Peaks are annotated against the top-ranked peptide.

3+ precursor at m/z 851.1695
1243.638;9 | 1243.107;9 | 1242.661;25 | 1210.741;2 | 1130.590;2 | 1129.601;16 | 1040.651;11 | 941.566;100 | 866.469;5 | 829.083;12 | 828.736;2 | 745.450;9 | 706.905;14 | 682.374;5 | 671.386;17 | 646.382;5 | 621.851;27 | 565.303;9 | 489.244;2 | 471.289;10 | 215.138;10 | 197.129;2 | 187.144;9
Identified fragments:
y6+	646.38
y7+ +V	745.45
y9+ +PV	941.57
y9++	471.29
y10+ +V	1040.65
y12+ +AV	1210.74
b2+ +TL	215.14
b11+	1129.60
b11++	565.30
b12++ +L	621.85
b13++ +V	671.39
b14++ +A	706.91
b2-H2O+	197.13
a2+	187.14
Call: TLLASSEKGELLVAVVPVVGTLDLK - 90%
Modified residues: none
Molecular formula: C116H203N27O36
Monoisotopic mass: 2550.4884 Da
Mass error: -0.7 ppm
Cleavages seen: 9 of 24
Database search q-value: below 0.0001
Protein: Cys-tRNA(Pro)/Cys-tRNA(Cys) deacylase (ybaK, Q88NX6)
Residues: 47-71
Protein's organism: Pseudomonas putida
Neutral mass: 2550.487 Da
Order taken from the database: T1-L2, L3-L11, P17-V18, G20-K25

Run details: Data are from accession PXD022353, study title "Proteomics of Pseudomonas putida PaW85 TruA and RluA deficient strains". Sample from Pseudomonas putida KT2440. Sample conditions: strain: PaW85 (KT2440 isogenic); material: whole cells; genotype: wild type; medium: M9 glucose + casamino acids; time: mid-log phase. Cleavage enzyme: trypsin. Source instrument: LTQ Orbitrap XL.